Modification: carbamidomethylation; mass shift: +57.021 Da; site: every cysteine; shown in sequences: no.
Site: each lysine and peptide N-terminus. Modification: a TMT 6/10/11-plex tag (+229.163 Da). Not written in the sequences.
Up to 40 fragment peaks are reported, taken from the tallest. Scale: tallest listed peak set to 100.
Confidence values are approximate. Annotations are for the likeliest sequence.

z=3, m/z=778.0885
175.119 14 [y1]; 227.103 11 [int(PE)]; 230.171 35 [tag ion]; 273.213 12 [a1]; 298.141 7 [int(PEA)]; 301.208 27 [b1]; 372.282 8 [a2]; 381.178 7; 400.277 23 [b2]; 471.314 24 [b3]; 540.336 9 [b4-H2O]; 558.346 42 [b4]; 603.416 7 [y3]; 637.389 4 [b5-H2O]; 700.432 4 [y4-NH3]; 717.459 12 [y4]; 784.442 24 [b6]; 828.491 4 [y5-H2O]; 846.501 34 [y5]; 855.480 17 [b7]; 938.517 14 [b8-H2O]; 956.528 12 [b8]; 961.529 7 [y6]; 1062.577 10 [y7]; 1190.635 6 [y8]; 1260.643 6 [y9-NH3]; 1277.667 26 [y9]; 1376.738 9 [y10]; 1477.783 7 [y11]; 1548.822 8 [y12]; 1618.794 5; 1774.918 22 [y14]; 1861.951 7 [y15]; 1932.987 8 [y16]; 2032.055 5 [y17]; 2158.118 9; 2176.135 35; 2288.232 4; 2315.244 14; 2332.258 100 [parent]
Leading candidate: AVASPEATVSQTDENKAR - near certain, 99%
Modified residues: only the fixed ones; Bond coverage: 15 of 17; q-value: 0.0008; Precursor neutral mass: 2331.244 Da; Residues the ladder does not order: P5-E6, K16-A17

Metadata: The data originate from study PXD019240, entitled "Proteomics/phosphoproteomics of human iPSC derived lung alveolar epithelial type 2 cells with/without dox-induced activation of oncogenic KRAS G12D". The specimen is from Homo sapiens. Human iPSC-derived alveolar epithelial type 2 cells (iAEC2s) engineered with a doxycycline-inducible oncogenic KRAS G12D cassette were used to model the earliest events of lung adenocarcinoma initiation. Dox-exposed and vehicle-exposed cells were compared by TMT-labelled deep proteomics and phosphoproteomics; all eight samples were pooled in one TMT set, so every run holds both conditions. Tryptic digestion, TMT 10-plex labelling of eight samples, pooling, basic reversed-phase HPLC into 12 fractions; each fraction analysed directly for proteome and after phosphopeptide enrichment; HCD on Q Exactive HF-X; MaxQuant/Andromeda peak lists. Sample details: strain: iPSC line with NKX2-1 GFP and SFTPC tdTomato reporters; material: iPSC-derived alveolar epithelial type 2 cells; genotype: doxycycline-inducible KRAS G12D in AAVS1; extract: whole proteome; tmt mix: doxycycline vs vehicle. The proteins had been digested by trypsin. Which instrument? Q Exactive HF-X. These are deconvoluted peaks, so an ion of higher charge, the precursor included, can appear at its 1+ m/z.